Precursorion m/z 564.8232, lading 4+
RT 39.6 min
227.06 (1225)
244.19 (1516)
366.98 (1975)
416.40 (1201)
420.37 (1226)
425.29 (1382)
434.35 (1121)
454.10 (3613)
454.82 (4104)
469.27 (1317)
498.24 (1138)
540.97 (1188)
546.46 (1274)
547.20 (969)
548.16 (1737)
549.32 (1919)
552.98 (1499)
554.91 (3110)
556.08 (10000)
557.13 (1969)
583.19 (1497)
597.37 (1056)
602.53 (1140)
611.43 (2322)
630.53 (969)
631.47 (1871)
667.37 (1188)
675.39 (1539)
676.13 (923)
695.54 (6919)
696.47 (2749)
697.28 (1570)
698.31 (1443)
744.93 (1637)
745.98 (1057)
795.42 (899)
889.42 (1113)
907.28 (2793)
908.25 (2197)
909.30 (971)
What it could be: {"SRPKPTTVGALLKPLNSEYGK": "high"}
PTMs: none
Calculated mass: 2255.2638 Da
Intensity explained: 50%
Measured neutral mass: 2255.264 Da
Order taken from the database: S1-R2, P3-K4, P5-T6, G9-A10, P14-N16, S17-E18, Y19-K21
Labelled peaks:
y3	366.98
y5	583.19
y8	907.28
y8++	454.10
y11++	631.47
y13++	695.54
y14++	744.93
y15++	795.42
b2	244.19
b4	469.27
b6	667.37
b8++	434.35
b10++	498.24
b11++	554.91
b12++	611.43
b13++	675.39
y8-H2O	889.42
b2-NH3	227.06
b5-NH3	549.32
b12-H2O++	602.53

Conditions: Enzyme: trypsin. Fragmentation was carried out by CID. The fragment scans are low resolution (about ±0.5 m/z).